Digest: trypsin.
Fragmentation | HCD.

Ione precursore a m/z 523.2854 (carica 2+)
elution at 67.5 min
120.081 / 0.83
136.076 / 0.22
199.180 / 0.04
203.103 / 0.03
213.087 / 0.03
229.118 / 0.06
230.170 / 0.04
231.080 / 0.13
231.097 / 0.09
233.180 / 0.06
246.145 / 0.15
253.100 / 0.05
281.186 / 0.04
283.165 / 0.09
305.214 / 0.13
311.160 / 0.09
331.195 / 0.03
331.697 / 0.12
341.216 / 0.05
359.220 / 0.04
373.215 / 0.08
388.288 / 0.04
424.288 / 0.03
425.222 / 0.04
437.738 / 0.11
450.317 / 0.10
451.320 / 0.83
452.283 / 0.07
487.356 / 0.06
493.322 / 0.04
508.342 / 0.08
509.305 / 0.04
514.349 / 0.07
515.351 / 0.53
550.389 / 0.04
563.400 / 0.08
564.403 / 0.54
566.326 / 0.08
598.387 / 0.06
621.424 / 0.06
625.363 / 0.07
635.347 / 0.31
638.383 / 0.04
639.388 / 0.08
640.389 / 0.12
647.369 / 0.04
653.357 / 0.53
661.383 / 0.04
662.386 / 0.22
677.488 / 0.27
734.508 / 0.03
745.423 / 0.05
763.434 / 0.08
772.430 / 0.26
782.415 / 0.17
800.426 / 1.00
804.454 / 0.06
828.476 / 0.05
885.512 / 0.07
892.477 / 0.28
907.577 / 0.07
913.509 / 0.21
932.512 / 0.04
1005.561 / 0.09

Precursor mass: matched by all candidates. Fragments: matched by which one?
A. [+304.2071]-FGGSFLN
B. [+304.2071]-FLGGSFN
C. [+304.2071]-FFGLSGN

Result: A, [+304.2071]-FGGSFLN.

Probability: 98%
Explained peaks:
m/z 246.145: y2
m/z 452.283: b1
m/z 509.305: b2
m/z 566.326: b3
m/z 653.357: b4
m/z 800.426: b5
m/z 913.509: b6
m/z 229.118: y2-NH3
m/z 635.347: b4-H2O
m/z 782.415: b5-H2O
m/z 424.288: a1
m/z 625.363: a4
m/z 772.430: a5
m/z 885.512: a6
m/z 120.081: imm. F
m/z 305.214: intact tag